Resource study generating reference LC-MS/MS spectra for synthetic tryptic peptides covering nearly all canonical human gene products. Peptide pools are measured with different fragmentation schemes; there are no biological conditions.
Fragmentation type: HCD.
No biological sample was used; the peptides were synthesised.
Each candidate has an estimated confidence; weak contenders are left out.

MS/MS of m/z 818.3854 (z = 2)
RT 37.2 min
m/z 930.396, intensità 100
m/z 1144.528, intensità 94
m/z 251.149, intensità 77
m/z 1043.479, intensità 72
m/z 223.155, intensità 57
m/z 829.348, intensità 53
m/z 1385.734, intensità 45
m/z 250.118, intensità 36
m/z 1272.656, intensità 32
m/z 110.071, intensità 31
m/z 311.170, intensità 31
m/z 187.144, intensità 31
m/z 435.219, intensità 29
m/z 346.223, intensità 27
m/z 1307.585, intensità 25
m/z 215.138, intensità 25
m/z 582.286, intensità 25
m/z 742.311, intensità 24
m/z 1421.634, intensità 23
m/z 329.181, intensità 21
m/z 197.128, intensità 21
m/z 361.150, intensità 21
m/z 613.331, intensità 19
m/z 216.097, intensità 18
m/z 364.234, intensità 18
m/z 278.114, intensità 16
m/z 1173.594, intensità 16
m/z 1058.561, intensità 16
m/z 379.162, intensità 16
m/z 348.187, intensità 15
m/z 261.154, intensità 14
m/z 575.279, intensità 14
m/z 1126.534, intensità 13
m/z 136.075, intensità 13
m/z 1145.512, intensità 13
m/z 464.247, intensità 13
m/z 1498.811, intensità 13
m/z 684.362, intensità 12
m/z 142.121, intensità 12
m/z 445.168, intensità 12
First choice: LTNYTLTSC(+57.02)FSSNK (0.99)
Modified residues: carbamidomethylation on C9; Calculated mass: 1634.7610 Da; Precursor mass error: -2.9 ppm; Explained intensity: 63%; Bond coverage: 11 of 13; Residues whose order the peaks leave open: L1-T2, N13-K14
Labelled peaks:
136.075  Imm-Y
187.144  a2
197.128  b2-H2O
215.138  b2
216.097  internal TN
250.118  internal NY-CO
261.154  y2
278.114  internal NY
311.170  b3-H2O
329.181  b3
348.187  y3
361.150  internal TNY-H2O
379.162  internal TNY
435.219  y4
575.279  b5-H2O
582.286  y5
742.311  y6
829.348  y7
930.396  y8
1043.479  y9
1144.528  y10
1307.585  y11
1421.634  y12